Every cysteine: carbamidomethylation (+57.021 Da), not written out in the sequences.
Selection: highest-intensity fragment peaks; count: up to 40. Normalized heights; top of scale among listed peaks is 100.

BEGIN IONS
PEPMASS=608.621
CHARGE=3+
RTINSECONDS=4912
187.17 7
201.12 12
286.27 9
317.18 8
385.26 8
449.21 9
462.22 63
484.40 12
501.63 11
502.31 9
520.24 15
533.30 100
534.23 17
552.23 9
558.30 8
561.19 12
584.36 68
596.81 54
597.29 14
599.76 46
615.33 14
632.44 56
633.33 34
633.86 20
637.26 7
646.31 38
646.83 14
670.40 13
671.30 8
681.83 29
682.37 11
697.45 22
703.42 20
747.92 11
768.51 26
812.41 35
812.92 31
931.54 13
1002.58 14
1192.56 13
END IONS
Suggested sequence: AEEDLYRDEAVAWTR
Posterior probability: 99%
Modifications: none
Formula: C79H118N22O28
Share of listed intensity explained: 53%
Bonds covered: 7 of 14
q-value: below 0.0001
Protein: Calmodulin (AB1Y20_001329, A0AB34KD48)
Species: Prymnesium parvum
Observed mass: 1822.841 Da
Stretches of unproven order: A1-E2, D4-L5, Y6-E9, W13-R15
Interpreted peaks: 201.12 is b(2) | 462.22 is y(3) | 533.30 is y(4) | 534.23 is y(4) M+1 | 552.23 is y(9)++ or b(9)-H2O++ | 558.30 is b(5) | 561.19 is b(9)++ | 596.81 is b(10)++ | 615.33 is y(5)-NH3 | 632.44 is y(5) | 633.86 is y(10)++ | 637.26 is b(11)-H2O++ | 646.31 is b(11)++ | 703.42 is y(6) | 747.92 is y(12)++ | 812.41 is y(13)++ | 1192.56 is b(10)

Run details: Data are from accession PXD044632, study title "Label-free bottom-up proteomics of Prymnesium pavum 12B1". The biological source of the sample is Prymnesium parvum. The sample was digested using trypsin. MS instrument: Orbitrap Fusion | fragmentation: CID. MS2 resolution: low (0.5 m/z tolerance).